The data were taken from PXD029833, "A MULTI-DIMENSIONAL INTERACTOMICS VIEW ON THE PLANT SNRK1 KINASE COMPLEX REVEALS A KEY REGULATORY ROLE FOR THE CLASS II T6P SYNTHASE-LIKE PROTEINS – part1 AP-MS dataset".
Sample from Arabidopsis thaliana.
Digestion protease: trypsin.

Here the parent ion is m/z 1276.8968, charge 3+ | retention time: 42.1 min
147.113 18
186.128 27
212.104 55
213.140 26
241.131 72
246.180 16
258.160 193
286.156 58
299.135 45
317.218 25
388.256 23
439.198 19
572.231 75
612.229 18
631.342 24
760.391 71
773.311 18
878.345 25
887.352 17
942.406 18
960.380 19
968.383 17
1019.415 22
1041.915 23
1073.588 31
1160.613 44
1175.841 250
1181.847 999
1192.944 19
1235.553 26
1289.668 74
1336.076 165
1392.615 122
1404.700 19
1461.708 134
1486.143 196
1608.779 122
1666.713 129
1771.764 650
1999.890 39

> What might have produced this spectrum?
WVPNSSADGMLSNSMHDNNYFGDESSIIENEAAVK
Estimated probability: 99%

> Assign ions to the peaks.
y33+++ = 1181.847; a2 = 258.160; y24++ = 1336.076; y14 = 1461.708; y31++ = 1666.713; y25++ = 1392.615; y15 = 1608.779; internal-PNSSAD = 572.231; y12 = 1289.668; y7 = 760.391; b2 = 286.156; internal-PNS = 299.135; y11 = 1160.613; y18 = 1999.890; y10 = 1073.588; y22++ = 1235.553; y3 = 317.218; y6 = 631.342; y4 = 388.256; y13 = 1404.700; y1 = 147.113; y2 = 246.180